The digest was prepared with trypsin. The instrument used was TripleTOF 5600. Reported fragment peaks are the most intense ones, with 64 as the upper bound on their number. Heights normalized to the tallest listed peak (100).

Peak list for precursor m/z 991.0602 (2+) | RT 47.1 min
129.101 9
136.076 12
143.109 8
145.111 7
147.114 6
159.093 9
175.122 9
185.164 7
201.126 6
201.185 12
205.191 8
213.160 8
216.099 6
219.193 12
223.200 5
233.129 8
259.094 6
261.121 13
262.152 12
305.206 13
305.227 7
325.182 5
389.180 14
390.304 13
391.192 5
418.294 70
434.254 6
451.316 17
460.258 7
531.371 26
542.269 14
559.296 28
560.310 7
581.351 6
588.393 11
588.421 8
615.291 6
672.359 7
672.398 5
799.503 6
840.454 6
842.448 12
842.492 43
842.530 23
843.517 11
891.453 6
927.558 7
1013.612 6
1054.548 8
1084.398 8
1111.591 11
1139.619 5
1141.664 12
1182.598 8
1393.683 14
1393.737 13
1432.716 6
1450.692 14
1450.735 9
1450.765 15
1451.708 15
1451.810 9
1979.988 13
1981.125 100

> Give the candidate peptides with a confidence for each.
1) (+304.21)-LLGPNAGPDGLIPWTR, probability 99%

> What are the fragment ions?
W immonium: 159.093
y1: 175.122
a1: 390.304
b1: 418.294
b2: 531.371
y4-17: 542.269
y4: 559.296
b3: 588.393
b5: 799.503
y7: 842.492
b7: 927.558
y9: 1054.548
y10: 1111.591
b9: 1139.619
y13: 1393.737
y14-18: 1432.716
y14: 1450.735

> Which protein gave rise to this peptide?
Signal transducer and activator of transcription (STAT1, A0ABI7ZKF4), residues 661 to 676.

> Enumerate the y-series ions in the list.
y1, y4, y7, y9, y10, y13 and y14.

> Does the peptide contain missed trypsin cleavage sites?
Missed sites: 0.